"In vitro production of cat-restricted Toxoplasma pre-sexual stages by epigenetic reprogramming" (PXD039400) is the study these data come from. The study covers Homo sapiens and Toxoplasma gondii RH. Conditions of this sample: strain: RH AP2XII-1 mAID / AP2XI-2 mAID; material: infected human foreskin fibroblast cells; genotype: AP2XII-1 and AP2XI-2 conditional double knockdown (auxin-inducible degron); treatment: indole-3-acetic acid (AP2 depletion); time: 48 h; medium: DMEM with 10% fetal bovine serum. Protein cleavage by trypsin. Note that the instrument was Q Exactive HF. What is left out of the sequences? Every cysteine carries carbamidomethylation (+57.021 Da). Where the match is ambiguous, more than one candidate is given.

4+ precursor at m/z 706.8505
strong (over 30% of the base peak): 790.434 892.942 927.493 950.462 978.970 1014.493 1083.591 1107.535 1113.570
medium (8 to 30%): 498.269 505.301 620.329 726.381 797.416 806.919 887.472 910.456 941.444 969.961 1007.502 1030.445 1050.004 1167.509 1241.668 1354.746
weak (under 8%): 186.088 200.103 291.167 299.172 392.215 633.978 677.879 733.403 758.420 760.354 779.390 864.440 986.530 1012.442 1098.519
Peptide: AQGQLLDAAGN[+0.9840]GDEELKWHGLDLTSGK
Probability: 0.98
Elemental formula: C121H190N34O44; Theoretical neutral mass: 2823.3675 Da; Precursor mass error: +1.9 ppm; Matched intensity: 78%; Bonds covered: 20 of 26; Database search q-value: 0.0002; Source protein: T-complex protein 1 subunit alpha (BN1205_025520, B9PHJ9); Position in protein: 472-498; Protein's organism: Toxoplasma gondii; Stretches of unproven order: A1-Q2, G3-L5, S25-K27
Labelled peaks: internal QG 186.088 | b2 200.103 | y3 291.167 | internal GQL 299.172 | y4 392.215 | b5 498.269 | y5 505.301 | y6 620.329 | y17^3 633.978 | y12^2 677.879 | b7 726.381 | y7 733.403 | y8 790.434 | b8 797.416 | y14^2 806.919 | y15^2 864.440 | y16^2 892.942 | y9-17 910.456 | y9 927.493 | y17-18^2 941.444 | y17^2 950.462 | y18-18^2 969.961 | y18^2 978.970 | y19^2 1014.493 | y20^2 1050.004 | y21-18^2 1098.519 | y21^2 1107.535 | y10 1113.570 | y11 1241.668 | y12 1354.746